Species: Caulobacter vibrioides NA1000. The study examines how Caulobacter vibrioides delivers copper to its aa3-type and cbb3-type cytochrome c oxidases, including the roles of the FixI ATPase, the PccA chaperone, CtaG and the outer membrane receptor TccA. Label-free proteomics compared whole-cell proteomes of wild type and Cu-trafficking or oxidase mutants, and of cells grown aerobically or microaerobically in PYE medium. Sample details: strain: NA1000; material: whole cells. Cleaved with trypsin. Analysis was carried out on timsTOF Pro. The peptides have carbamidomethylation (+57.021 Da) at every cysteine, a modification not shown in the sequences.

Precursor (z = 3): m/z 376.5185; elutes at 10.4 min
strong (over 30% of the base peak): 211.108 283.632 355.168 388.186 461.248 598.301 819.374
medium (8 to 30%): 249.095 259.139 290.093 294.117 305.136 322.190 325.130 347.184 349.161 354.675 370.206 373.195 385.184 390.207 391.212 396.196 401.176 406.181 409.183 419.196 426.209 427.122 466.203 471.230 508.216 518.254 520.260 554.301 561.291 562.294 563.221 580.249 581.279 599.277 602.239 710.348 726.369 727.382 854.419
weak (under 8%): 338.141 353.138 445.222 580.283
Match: CLQQHANTR
Match confidence: 0.99
Calculated mass: 1126.5302 Da; Mass error: +3.1 ppm; Explained intensity: 36%; Cleavages seen: 5 of 8; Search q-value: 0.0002; Measured neutral mass: 1126.534 Da; Residues the ladder does not order: C1-L2, N7-R9
Labelled peaks:
259.139: y_2-NH3
354.675: y_6-H2O²⁺
355.168: y_6-NH3²⁺
370.206: internal LQQ
390.207: y_3
419.196: y_7-NH3²⁺
461.248: y_4
581.279: y_5-NH3
598.301: y_5
726.369: y_6
854.419: y_7